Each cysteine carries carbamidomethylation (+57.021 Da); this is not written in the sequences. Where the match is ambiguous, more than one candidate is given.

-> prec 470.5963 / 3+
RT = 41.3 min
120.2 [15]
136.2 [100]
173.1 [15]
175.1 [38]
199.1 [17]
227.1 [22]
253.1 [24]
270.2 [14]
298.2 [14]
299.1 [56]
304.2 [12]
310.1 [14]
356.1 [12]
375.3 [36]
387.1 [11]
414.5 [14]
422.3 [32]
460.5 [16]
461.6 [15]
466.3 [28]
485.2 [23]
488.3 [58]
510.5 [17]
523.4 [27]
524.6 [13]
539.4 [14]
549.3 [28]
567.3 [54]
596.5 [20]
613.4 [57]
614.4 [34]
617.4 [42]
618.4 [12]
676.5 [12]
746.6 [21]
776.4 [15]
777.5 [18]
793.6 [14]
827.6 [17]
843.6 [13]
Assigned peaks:
175.1	y1
304.2	y2
375.3	y3
488.3	y4
617.4	y5
422.3	y7 2+
270.2	b2
466.3	b4
567.3	b5
793.6	b7
253.1	b2-NH3
776.4	b7-NH3
539.4	a5
Possible peptides:
* LRPVTPEELAER (0.99)
Monoisotopic mass: 1408.7674 Da
Bond coverage: 8 of 11
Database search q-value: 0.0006
Protein match: Gamma carbonic anhydrase family protein (KEC54_08705, A0A2N9AUV5)
Position in protein: 146-157
Protein's organism: Methylorubrum extorquens
Neutral mass: 1408.767 Da

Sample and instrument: The sample analysed here came from Methylorubrum extorquens PA1. Recorded for this sample: strain: PA1; material: bacterial cells. Enzyme used for proteolysis: trypsin. Fragmentation by HCD; spectra measured on Orbitrap Fusion. Fragments were measured at unit resolution, so match them within 0.5 m/z.